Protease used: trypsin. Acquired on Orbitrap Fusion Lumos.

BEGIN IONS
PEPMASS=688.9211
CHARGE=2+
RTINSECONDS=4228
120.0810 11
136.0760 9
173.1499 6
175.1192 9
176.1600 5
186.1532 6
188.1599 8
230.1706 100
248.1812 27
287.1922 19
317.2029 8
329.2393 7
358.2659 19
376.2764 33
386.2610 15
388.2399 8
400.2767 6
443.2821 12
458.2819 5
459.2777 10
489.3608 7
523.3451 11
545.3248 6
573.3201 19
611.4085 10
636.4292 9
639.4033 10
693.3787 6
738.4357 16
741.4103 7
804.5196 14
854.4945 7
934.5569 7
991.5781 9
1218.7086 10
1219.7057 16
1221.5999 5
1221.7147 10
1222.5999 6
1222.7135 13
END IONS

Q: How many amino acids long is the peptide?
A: 9 residues.

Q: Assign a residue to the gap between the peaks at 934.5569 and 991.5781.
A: The two peaks differ by 57.0212; this matches glycine (G), residue mass 57.0215.

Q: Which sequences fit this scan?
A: [TMT6plex]-GVGPVSQFK[TMT6plex] [99%]

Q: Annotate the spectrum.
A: imm F = 120.0810 | tag ion = 230.1706 | b1 = 287.1922 | a2 = 358.2659 | y1 = 376.2764 | b2 = 386.2610 | b3 = 443.2821 | y2 = 523.3451 | a5 = 611.4085 | b5 = 639.4033 | y4 = 738.4357 | b7 = 854.4945 | y6 = 934.5569 | y7 = 991.5781

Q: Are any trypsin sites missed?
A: Missed cleavages: none.

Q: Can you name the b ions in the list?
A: b1, b2, b3, b5 and b7.

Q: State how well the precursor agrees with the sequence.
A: With a calculated m/z of 688.9187, the error comes to +3.4 ppm.